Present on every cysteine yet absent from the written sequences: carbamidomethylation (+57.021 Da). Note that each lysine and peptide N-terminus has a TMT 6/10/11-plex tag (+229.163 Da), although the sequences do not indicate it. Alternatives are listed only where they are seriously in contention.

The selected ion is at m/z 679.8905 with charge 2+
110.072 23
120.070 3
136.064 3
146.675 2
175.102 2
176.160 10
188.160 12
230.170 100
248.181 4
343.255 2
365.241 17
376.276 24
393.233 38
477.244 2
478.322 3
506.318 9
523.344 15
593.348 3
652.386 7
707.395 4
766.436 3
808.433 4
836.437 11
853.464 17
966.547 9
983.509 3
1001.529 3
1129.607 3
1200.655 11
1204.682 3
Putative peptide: YISNEFK (very strong, 99%)
PTMs: only the fixed ones | Elemental formula: C58[13C]8H101N11[15N]2O17 | Calculated mass: 1357.7647 Da | Precursor error: +1.3 ppm | Explained intensity: 75% | Cleavages seen: 6 of 6 | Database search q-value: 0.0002 | Source protein: Calsyntenin-1 (CLSTN1, O94985) | Precursor neutral mass: 1357.766 Da
Identified fragments:
- 230.170: tag ion
- 393.233: b1
- 376.276: y1
- 853.464: y5
- 365.241: a1
- 523.344: y2
- 836.437: b5
- 506.318: b2
- 966.547: y6
- 652.386: y3
- 707.395: b4
- 766.436: y4
- 593.348: b3
- 983.509: b6
- 478.322: a2

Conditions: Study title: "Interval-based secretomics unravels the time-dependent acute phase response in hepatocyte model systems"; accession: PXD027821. The sample analysed here came from Homo sapiens. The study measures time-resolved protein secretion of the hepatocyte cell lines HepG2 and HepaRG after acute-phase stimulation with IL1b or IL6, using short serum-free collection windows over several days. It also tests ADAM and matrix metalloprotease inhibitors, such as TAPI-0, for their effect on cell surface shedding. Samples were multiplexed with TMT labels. Conditions of this sample: material: secretome (cell culture supernatant). The proteins underwent trypsin digestion. Instrument used: Q Exactive.